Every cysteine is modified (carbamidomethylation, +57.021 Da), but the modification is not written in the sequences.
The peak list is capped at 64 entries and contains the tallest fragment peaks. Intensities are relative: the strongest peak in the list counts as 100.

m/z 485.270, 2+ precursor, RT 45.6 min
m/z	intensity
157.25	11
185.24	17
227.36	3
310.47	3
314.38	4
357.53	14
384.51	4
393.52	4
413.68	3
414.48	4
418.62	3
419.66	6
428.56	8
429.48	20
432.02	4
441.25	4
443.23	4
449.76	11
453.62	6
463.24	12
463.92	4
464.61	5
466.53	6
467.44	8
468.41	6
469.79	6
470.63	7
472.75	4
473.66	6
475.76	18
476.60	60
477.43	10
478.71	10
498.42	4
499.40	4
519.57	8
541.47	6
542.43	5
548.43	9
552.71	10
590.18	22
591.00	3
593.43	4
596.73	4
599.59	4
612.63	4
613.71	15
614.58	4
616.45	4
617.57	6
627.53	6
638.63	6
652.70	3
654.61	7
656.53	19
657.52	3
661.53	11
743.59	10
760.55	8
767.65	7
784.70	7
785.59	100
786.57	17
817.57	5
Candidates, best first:
#1 ALEDLAGFK(+6.02), probability 50%
#2 AIEDLAGFK(+6.02), probability 50%
Fragment matches, assuming the first:
a2 157.25
b2 185.24
b3 314.38
y3 357.53
y4 428.56
b4 429.48
precursor-H2O²⁺ 476.60
b6 613.71
b6 iso1 614.58
y6-H2O 638.63
b7-H2O 652.70
y6 656.53
y6 iso1 657.52
y7-H2O 767.65
y7 785.59
y7 iso1 786.57
b8 817.57

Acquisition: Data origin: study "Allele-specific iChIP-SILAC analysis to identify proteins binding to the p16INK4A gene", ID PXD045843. Source organism: Homo sapiens. Insertional ChIP (iChIP) was used to identify proteins binding to the p16INK4A gene in the human colon cancer cell line HCT116. A LexA-binding element was knocked into the p16INK4A promoter, a 3xFLAG-tagged LexA DNA-binding domain was expressed, and heavy and light SILAC-labelled cells were mixed, immunoprecipitated with anti-FLAG and analysed by LC-MS/MS. Experimental condition: strain: HCT116; material: cells; treatment: anti-FLAG immunoprecipitation (iChIP of p16INK4A locus). Proteins were subjected to digestion with trypsin. Spectra from LTQ Orbitrap Velos, fragmentation method CID. Fragment m/z values are accurate only to about 0.5.